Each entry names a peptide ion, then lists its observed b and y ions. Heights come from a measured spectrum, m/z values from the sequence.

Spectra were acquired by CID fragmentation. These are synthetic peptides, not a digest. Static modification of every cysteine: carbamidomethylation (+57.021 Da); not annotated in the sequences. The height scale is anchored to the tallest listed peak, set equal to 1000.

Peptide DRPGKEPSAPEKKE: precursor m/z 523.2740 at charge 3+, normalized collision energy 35
185.098 ... 56 [b3^2]
213.608 ... 28 [b4^2]
272.135 ... 194 [b2]
276.155 ... 250 [y2]
315.676 ... 139 [y5^2]
342.177 ... 194 [b6^2]
351.195 ... 139 [y6^2]
390.704 ... 111 [b7^2]
394.711 ... 28 [y7^2]
404.250 ... 250 [y3]
426.210 ... 111 [b4]
434.220 ... 306 [b8^2]
443.237 ... 1000 [y8^2]
469.738 ... 583 [b9^2]
507.759 ... 722 [y9^2]
518.265 ... 194 [b10^2]
533.293 ... 56 [y4]
554.305 ... 389 [b5]
571.806 ... 111 [y10^2]
582.786 ... 306 [b11^2]
600.317 ... 139 [y11^2]
630.346 ... 722 [y5]
646.833 ... 862 [b12^2]
648.843 ... 555 [y12^2]
683.347 ... 528 [b6]
701.383 ... 250 [y6]
710.881 ... 306 [b13^2]
726.894 ... 28 [y13^2]
788.415 ... 111 [y7]
885.468 ... 194 [y8]
938.469 ... 139 [b9]

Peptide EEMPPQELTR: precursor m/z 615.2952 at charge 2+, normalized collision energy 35
259.092 ... 156 [b2]
276.167 ... 156 [y2]
372.206 ... 187 [y6^2]
389.251 ... 219 [y3]
390.133 ... 187 [b3]
486.253 ... 344 [y8^2]
487.186 ... 125 [b4]
518.293 ... 219 [y4]
743.405 ... 219 [y6]
840.457 ... 1000 [y7]
841.340 ... 281 [b7]
954.424 ... 344 [b8]
971.498 ... 125 [y8]

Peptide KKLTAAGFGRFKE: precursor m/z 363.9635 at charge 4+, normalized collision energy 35
129.102 ... 20 [b2^2]
148.060 ... 40 [y1]
205.139 ... 30 [b6^3]
261.810 ... 20 [y6^3]
271.687 ... 20 [b5^2]
276.155 ... 60 [y2]
280.817 ... 20 [y7^3]
290.166 ... 60 [y4^2]
304.496 ... 130 [y8^3]
307.205 ... 20 [b6^2]
318.677 ... 90 [y5^2]
328.175 ... 30 [y9^3]
344.210 ... 10 [b10^3]
370.281 ... 20 [b3]
392.211 ... 180 [y6^2]
420.722 ... 1000 [y7^2]
423.224 ... 10 [y3]
442.251 ... 150 [y12^3]
456.240 ... 790 [y8^2]
491.759 ... 280 [y9^2]
542.366 ... 30 [b5]
598.825 ... 20 [y11^2]
636.346 ... 60 [y5]

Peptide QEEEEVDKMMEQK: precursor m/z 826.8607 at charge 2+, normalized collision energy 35
258.108 ... 125 [b2]
275.171 ... 125 [y2]
535.254 ... 250 [y4]
633.789 ... 250 [y10^2]
666.295 ... 375 [y5]
689.779 ... 125 [b11^2]
698.310 ... 500 [y11^2]
753.808 ... 375 [b12^2]
794.390 ... 1000 [y6]
859.332 ... 250 [b7]
909.417 ... 500 [y7]
1008.485 ... 375 [y8]
1137.528 ... 250 [y9]
1266.570 ... 125 [y10]
1378.550 ... 250 [b11]

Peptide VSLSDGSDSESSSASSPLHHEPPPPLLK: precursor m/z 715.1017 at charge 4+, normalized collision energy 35
387.224 ... 20 [b4]
502.251 ... 20 [b5]
569.646 ... 20 [y16^3]
598.656 ... 20 [y17^3]
627.667 ... 40 [y18^3]
646.304 ... 20 [b7]
664.439 ... 60 [y6]
670.681 ... 10 [y19^3]
687.898 ... 80 [y12^2]
699.638 ... 50 [b21^3]
731.414 ... 50 [y13^2]
761.492 ... 50 [y7]
767.045 ... 40 [y22^3]
774.930 ... 180 [y14^2]
786.052 ... 250 [y23^3]
810.449 ... 90 [y15^2]
824.394 ... 410 [y24^3]
848.363 ... 20 [b9]
853.965 ... 1000 [y16^2]
890.535 ... 10 [y8]
897.481 ... 50 [y17^2]
920.110 ... 190 [y27^3]
940.997 ... 40 [y18^2]
977.406 ... 10 [b10]
1005.518 ... 10 [y19^2]
1048.954 ... 30 [b21^2]

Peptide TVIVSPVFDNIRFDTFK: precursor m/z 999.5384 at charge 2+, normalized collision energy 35
314.207 ... 60 [b3]
395.229 ... 130 [y3]
413.276 ... 40 [b4]
500.308 ... 40 [b5]
510.256 ... 40 [y4]
520.780 ... 10 [y8^2]
597.361 ... 10 [b6]
651.828 ... 30 [y10^2]
657.324 ... 60 [y5]
696.429 ... 30 [b7]
701.362 ... 20 [y11^2]
744.914 ... 10 [b13^2]
749.888 ... 410 [y12^2]
793.404 ... 540 [y13^2]
802.428 ... 20 [b14^2]
813.425 ... 130 [y6]
842.938 ... 360 [y14^2]
843.497 ... 110 [b8]
852.951 ... 30 [b15^2]
899.480 ... 560 [y15^2]
926.509 ... 80 [y7]
949.015 ... 60 [y16^2]
958.524 ... 150 [b9]
1040.552 ... 430 [y8]
1155.579 ... 170 [y9]
1185.651 ... 40 [b11]
1302.648 ... 250 [y10]
1341.753 ... 90 [b12]
1401.716 ... 70 [y11]
1488.821 ... 50 [b13]
1498.769 ... 1000 [y12]
1585.801 ... 650 [y13]
1603.848 ... 370 [b14]
1684.869 ... 180 [y14]
1704.896 ... 70 [b15]
1797.953 ... 50 [y15]
1851.964 ... 60 [b16]

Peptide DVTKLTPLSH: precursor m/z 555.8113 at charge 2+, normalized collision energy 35
156.077 ... 22 [y1]
215.103 ... 135 [b2]
243.109 ... 348 [y2]
316.150 ... 146 [b3]
329.692 ... 34 [b6^2]
334.192 ... 22 [y6^2]
356.193 ... 90 [y3]
378.219 ... 34 [b7^2]
398.240 ... 202 [y7^2]
434.761 ... 112 [b8^2]
444.245 ... 270 [b4]
448.764 ... 955 [y8^2]
453.246 ... 1000 [y4]
478.277 ... 56 [b9^2]
498.298 ... 540 [y9^2]
658.377 ... 798 [b6]
667.377 ... 933 [y6]
755.430 ... 112 [b7]
795.472 ... 303 [y7]
868.514 ... 270 [b8]
896.520 ... 337 [y8]
955.546 ... 461 [b9]
995.588 ... 34 [y9]

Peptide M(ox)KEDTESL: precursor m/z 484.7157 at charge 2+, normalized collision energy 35
219.134 ... 600 [y2]
276.138 ... 67 [b2]
348.177 ... 50 [y3]
375.652 ... 83 [b6^2]
405.180 ... 100 [b3]
411.198 ... 150 [y7^2]
419.168 ... 883 [b7^2]
449.224 ... 133 [y4]
520.207 ... 100 [b4]
564.251 ... 33 [y5]
621.255 ... 133 [b5]
693.294 ... 67 [y6]
750.297 ... 1000 [b6]
837.329 ... 550 [b7]

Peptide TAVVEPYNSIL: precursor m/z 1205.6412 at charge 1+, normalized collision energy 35
500.271 ... 30 [b5]
706.377 ... 1000 [y6]
760.388 ... 90 [b7]
835.420 ... 230 [y7]
874.430 ... 140 [b8]
934.488 ... 160 [y8]
961.463 ... 300 [b9]
1033.556 ... 100 [y9]
1074.547 ... 960 [b10]

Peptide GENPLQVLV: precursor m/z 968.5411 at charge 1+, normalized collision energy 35
458.297 ... 10 [y4]
511.251 ... 30 [b5]
639.310 ... 130 [b6]
668.434 ... 130 [y6]
738.378 ... 660 [b7]
782.477 ... 50 [y7]
851.462 ... 1000 [b8]

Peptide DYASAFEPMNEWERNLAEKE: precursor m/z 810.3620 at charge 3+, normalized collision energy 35
279.098 ... 60 [b2]
350.135 ... 50 [b3]
437.167 ... 30 [b4]
508.204 ... 50 [b5]
652.318 ... 20 [y10^2]
655.272 ... 60 [b6]
703.362 ... 10 [y6]
709.339 ... 30 [y11^2]
784.315 ... 80 [b7]
823.386 ... 250 [y13^2]
859.463 ... 20 [y7]
863.862 ... 10 [b14^2]
881.368 ... 10 [b8]
887.907 ... 310 [y14^2]
920.883 ... 10 [b15^2]
961.441 ... 1000 [y15^2]
977.425 ... 10 [b16^2]
988.506 ... 30 [y8]
996.960 ... 360 [y16^2]
1012.408 ... 20 [b9]
1040.476 ... 610 [y17^2]
1075.994 ... 540 [y18^2]
1077.465 ... 260 [b18^2]
1141.513 ... 70 [b19^2]

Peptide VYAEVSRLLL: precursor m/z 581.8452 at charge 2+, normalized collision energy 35
245.186 ... 100 [y2]
263.139 ... 90 [b2]
334.176 ... 40 [b3]
358.270 ... 30 [y3]
403.214 ... 90 [b7^2]
450.779 ... 60 [y8^2]
459.756 ... 530 [b8^2]
463.219 ... 60 [b4]
514.371 ... 70 [y4]
516.298 ... 1000 [b9^2]
532.311 ... 30 [y9^2]
562.287 ... 100 [b5]
601.403 ... 190 [y5]
649.319 ... 20 [b6]
700.472 ... 100 [y6]
805.420 ... 130 [b7]
829.514 ... 70 [y7]
900.551 ... 220 [y8]
918.504 ... 630 [b8]
1031.588 ... 140 [b9]